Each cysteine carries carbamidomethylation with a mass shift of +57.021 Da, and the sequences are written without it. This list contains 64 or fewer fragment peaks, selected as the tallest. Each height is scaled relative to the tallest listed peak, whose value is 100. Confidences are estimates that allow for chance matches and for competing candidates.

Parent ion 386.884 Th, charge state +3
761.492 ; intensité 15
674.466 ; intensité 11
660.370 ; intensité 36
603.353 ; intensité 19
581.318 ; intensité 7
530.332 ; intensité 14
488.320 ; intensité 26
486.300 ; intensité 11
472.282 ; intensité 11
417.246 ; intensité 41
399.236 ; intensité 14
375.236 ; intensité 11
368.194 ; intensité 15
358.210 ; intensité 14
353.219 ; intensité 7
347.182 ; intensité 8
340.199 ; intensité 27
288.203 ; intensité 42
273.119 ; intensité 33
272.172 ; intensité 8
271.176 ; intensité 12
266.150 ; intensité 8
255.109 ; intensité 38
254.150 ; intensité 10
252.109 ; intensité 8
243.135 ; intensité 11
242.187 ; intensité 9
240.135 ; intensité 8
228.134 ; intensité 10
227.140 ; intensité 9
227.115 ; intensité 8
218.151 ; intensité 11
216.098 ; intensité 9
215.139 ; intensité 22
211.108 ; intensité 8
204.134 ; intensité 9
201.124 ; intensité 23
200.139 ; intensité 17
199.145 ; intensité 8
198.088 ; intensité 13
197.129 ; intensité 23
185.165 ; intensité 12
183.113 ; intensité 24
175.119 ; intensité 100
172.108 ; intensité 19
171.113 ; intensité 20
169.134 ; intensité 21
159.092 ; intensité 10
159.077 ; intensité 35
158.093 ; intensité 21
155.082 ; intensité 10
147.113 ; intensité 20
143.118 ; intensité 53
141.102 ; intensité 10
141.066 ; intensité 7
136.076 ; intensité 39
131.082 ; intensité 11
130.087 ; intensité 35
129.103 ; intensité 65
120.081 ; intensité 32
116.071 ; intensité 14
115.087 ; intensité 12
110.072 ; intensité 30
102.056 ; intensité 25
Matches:
1. KLEEELELR: confident, 99%
Share of listed intensity explained: 22%
Backbone bonds with an ion: 5 of 8
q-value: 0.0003
Source protein: Uncharacterized protein (NCU02972, Q1K949)
Protein's organism: Neurospora crassa
Observed mass: 1157.630 Da
Order not shown by the fragments: K1-L2
Matched peaks:
761.492 ; intensité 15 = n/a
674.466 ; intensité 11 = n/a
660.370 ; intensité 36 = n/a
603.353 ; intensité 19 = n/a
581.318 ; intensité 7 = n/a
530.332 ; intensité 14 = y4
488.320 ; intensité 26 = n/a
486.300 ; intensité 11 = n/a
472.282 ; intensité 11 = n/a
417.246 ; intensité 41 = y3
399.236 ; intensité 14 = y3-H2O
375.236 ; intensité 11 = n/a
368.194 ; intensité 15 = n/a
358.210 ; intensité 14 = n/a
353.219 ; intensité 7 = b3-H2O
347.182 ; intensité 8 = n/a
340.199 ; intensité 27 = n/a
288.203 ; intensité 42 = y2
273.119 ; intensité 33 = n/a
272.172 ; intensité 8 = n/a
271.176 ; intensité 12 = y2-NH3
266.150 ; intensité 8 = n/a
255.109 ; intensité 38 = n/a
254.150 ; intensité 10 = n/a
252.109 ; intensité 8 = n/a
243.135 ; intensité 11 = n/a
242.187 ; intensité 9 = b2
240.135 ; intensité 8 = n/a
228.134 ; intensité 10 = n/a
227.140 ; intensité 9 = n/a
227.115 ; intensité 8 = n/a
218.151 ; intensité 11 = n/a
216.098 ; intensité 9 = n/a
215.139 ; intensité 22 = n/a
211.108 ; intensité 8 = n/a
204.134 ; intensité 9 = n/a
201.124 ; intensité 23 = n/a
200.139 ; intensité 17 = n/a
199.145 ; intensité 8 = n/a
198.088 ; intensité 13 = n/a
197.129 ; intensité 23 = n/a
185.165 ; intensité 12 = n/a
183.113 ; intensité 24 = n/a
175.119 ; intensité 100 = y1
172.108 ; intensité 19 = n/a
171.113 ; intensité 20 = n/a
169.134 ; intensité 21 = n/a
159.092 ; intensité 10 = n/a
159.077 ; intensité 35 = n/a
158.093 ; intensité 21 = y1-NH3
155.082 ; intensité 10 = n/a
147.113 ; intensité 20 = n/a
143.118 ; intensité 53 = n/a
141.102 ; intensité 10 = n/a
141.066 ; intensité 7 = n/a
136.076 ; intensité 39 = n/a
131.082 ; intensité 11 = n/a
130.087 ; intensité 35 = n/a
129.103 ; intensité 65 = n/a
120.081 ; intensité 32 = n/a
116.071 ; intensité 14 = n/a
115.087 ; intensité 12 = n/a
110.072 ; intensité 30 = n/a
102.056 ; intensité 25 = imm. E

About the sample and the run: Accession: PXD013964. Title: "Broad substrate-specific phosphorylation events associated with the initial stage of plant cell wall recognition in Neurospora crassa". Sample source (organism): Neurospora crassa. The enzyme used for digestion was trypsin. Instrument of acquisition: Q Exactive.